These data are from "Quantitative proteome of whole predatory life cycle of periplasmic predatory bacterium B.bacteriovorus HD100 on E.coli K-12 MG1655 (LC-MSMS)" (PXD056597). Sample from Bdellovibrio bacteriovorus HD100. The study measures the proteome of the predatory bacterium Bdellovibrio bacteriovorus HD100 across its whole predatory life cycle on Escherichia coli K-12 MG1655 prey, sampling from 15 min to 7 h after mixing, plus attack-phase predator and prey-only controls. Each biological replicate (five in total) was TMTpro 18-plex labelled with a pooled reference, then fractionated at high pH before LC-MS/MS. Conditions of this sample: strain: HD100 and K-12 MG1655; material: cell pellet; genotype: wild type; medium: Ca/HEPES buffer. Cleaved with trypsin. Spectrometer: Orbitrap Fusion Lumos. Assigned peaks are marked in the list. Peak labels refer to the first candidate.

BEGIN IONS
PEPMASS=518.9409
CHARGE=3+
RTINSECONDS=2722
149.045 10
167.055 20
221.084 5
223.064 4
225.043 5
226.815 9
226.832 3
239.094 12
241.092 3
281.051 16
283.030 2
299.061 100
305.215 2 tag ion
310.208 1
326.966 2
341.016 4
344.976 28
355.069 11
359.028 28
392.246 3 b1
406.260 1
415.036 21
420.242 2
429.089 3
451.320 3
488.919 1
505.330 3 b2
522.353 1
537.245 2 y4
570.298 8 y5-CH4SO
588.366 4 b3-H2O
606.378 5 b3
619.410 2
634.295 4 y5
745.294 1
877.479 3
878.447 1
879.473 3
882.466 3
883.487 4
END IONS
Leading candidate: [TMTpro]-SITVTDPNM[Oxidation]TR, probability 90%
Molecular formula: C58[13C]7H112N16[15N]2O23S
Precursor mass error: -2.3 ppm
Bond coverage: 5 of 10
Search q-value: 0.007
Protein: UDP-glucose 4-epimerase (capE, Q6MME2)
Location: 190-200